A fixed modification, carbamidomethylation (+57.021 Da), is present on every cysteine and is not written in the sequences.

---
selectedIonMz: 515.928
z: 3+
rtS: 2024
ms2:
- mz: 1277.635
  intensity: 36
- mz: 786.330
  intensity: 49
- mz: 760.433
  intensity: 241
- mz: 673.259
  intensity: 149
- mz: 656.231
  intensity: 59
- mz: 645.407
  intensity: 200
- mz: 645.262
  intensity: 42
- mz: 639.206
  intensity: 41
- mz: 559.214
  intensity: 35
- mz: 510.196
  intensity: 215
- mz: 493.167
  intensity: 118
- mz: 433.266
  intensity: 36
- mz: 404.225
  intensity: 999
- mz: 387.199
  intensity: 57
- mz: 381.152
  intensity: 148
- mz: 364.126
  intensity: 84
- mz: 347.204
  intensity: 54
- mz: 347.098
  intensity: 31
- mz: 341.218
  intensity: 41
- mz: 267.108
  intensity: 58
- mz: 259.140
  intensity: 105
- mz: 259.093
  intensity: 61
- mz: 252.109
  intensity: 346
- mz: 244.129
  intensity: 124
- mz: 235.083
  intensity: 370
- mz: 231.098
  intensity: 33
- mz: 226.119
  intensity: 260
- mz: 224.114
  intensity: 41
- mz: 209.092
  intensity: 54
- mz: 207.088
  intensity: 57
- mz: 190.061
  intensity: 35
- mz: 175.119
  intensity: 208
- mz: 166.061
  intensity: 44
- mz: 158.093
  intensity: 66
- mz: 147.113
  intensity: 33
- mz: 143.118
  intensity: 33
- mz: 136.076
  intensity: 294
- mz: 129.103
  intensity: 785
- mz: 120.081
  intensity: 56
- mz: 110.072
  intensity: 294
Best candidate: NHEEYLDKLGATR, secure
Modifications: none
Elemental formula: C66H104N20O23
Monoisotopic mass: 1544.7583 Da
Backbone bonds with an ion: 9 of 12
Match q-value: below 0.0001
Observed mass: 1544.762 Da
Residues the ladder does not order: N1-H2, K8-L9, A11-T12
Explained peaks: y4 at 404.225, b2-17 at 235.083, b2 at 252.109, H immonium at 110.072, Y immonium at 136.076, y7 at 760.433, b4 at 510.196, y1 at 175.119, y6 at 645.407, b5 at 673.259, b3 at 381.152, DK internal at 244.129, b4-17 at 493.167, y2-17 at 259.140, b3-17 at 364.126, y1-17 at 158.093, EE internal at 259.093, b5-17 at 656.231, HE internal at 267.108, y4-17 at 387.199, y3 at 347.204, a5 at 645.262, a2 at 224.114, y11-17 at 1277.635, HEEY internal at 559.214, EE-28 internal at 231.098

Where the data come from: The sample: material: cell pellet. Cleaved with trypsin. For these measurements the instrument was Q Exactive.